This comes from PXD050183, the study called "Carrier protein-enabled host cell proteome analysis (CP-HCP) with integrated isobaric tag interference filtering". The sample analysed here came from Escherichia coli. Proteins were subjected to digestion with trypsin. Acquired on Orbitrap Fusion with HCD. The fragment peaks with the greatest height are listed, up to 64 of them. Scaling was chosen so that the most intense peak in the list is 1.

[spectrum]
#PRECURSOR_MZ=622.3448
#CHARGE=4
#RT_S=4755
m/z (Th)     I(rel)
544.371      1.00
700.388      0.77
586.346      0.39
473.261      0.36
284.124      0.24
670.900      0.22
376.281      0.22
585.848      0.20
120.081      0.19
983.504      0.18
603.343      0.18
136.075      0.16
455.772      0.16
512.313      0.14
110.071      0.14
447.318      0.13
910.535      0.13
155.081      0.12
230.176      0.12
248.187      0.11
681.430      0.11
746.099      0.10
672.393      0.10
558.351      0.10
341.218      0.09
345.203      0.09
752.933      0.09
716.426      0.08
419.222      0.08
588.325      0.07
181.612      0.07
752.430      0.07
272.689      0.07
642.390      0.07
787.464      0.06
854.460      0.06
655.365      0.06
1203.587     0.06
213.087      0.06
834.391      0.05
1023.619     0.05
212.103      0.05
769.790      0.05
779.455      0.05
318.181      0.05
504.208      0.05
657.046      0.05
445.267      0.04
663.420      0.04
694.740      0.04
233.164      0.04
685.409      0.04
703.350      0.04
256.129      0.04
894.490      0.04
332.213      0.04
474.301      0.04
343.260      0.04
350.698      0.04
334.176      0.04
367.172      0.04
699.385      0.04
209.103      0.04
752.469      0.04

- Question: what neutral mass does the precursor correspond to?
  2485.350 Da, where the mass equals 4 times (m/z − 1.00728).

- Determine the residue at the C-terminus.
  Lysine (K)

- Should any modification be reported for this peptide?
  Yes - a TMT 6/10/11-plex tag on the N-terminus and a TMT 6/10/11-plex tag on K19.

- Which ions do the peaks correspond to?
  376.281 y1 | 447.318 y2 | 544.371 y3 | 272.689 y3++ | 681.430 y4 | 341.218 y4++ | 752.469 y5 | 910.535 y7 | 455.772 y7++ | 1023.619 y8 | 512.313 y8++ | 585.848 y9++ | 642.390 y10++ | 670.900 y11++ | 752.430 y12++ | 345.203 b1 | 473.261 b2 | 586.346 b3 | 700.388 b4 | 854.460 b6 | 983.504 b7 | 1203.587 b9 | 663.420 y4-H2O | 445.267 a2 | 558.351 a3 | 672.393 a4 | 155.081 PG internal | 209.103 AH internal | 212.103 NP internal | 284.124 PGE internal | 318.181 GLF internal | 334.176 YGL internal | 367.172 GTAH internal | 110.071 Imm-H | 120.081 Imm-F | 136.075 Imm-Y | 752.933 y12++ 13C

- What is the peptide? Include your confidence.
  [+229.1629]-DQLNPGEYGLFLGTAHPAK[+229.1629]
Estimated confidence: very strong, 99%
Could also be: none close

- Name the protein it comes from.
  Threonine synthase (thrC, P00934), residues 363 to 381.

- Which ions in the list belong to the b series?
  b1, b2, b3, b4, b6, b7 and b9.